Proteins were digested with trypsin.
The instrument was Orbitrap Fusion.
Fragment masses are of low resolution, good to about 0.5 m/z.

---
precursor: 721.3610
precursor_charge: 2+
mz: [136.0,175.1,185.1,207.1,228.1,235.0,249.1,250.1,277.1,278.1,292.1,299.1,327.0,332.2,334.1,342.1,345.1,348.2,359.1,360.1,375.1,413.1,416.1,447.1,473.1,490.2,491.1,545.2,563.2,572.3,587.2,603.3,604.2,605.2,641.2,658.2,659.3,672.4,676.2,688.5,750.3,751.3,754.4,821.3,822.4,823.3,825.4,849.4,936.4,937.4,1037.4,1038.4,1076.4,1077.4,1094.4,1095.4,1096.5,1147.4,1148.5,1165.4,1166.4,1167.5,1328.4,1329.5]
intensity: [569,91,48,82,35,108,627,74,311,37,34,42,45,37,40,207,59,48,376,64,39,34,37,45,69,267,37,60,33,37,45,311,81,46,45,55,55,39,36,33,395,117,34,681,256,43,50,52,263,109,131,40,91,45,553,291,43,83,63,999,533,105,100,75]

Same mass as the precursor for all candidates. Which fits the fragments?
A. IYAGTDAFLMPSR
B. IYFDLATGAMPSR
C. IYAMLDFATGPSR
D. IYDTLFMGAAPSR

A. Matched b and y fragment ions: 13 for A, 7 for B, 8 for C and 6 for D.

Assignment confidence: 99%
What each peak is: {"y1 +R": 175.1, "y3 +PS": 359.1, "y4 +M": 490.2, "y5 +L": 603.3, "y6 +F": 750.3, "y7 +A": 821.3, "y8 +D": 936.4, "y9 +T": 1037.4, "y10 +G": 1094.4, "y11 +A": 1165.4, "y12 +Y": 1328.4, "b2 +IY": 277.1, "b3 +A": 348.2, "y3-NH3": 342.1, "y4-NH3": 473.1, "y10-H2O": 1076.4, "y11-H2O": 1147.4, "a2": 249.1, "imm(Y)": 136.0, "y3 isotope": 360.1, "y4 isotope": 491.1, "y5 isotope": 604.2, "y6 isotope": 751.3, "y7 isotope": 822.4, "y8 isotope": 937.4, "y9 isotope": 1038.4, "y10 isotope": 1095.4, "y11 isotope": 1166.4, "y12 isotope": 1329.5}